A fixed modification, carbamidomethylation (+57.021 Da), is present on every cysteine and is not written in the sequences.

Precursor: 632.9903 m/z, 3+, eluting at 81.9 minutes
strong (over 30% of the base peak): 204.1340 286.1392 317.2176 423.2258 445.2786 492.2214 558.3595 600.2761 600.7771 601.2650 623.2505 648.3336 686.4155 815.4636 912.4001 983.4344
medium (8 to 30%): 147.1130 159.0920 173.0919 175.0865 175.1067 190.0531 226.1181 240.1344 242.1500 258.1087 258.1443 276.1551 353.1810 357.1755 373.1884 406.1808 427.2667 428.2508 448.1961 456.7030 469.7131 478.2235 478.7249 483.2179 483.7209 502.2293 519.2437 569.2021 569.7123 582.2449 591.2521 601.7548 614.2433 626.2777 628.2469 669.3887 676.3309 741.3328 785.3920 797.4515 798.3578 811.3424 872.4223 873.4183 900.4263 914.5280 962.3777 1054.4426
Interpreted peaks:
- y1 +K, 147.1130
- y2 +G, 204.1340
- y3 +L, 317.2176
- y4 +Q, 445.2786
- y5 +I, 558.3595
- y6 +Q, 686.4155
- y7 +E, 815.4636
- y8 +V, 914.5280
- b2 +AT, 173.0919
- b6, 628.2469
- b7 +I, 741.3328
- b8 +G, 798.3578
- b9 +N, 912.4001
- b9²⁺, 456.7030
- b10 +A, 983.4344
- b10²⁺, 492.2214
- y4-H2O, 427.2667
- y4-NH3, 428.2508
- y6-NH3, 669.3887
- y7-H2O, 797.4515
- b10-H2O²⁺, 483.2179
- internal QI, 242.1500
- internal EQ, 258.1087
- internal VEQ, 357.1755
- b10-H2O²⁺ iso1, 483.7209
Likeliest peptide: ATSAHCIGNAVEQIQLGK
Match confidence: 0.99
Modifications: only the fixed ones
Precursor mass error: -1.7 ppm
Measured neutral mass: 1895.949 Da
Cleavage: one end was not made by the enzyme
Stretches of unproven order: A1-T2, S3-C6

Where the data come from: Protease: trypsin. The spectra come from Q Exactive, and fragmentation was by HCD.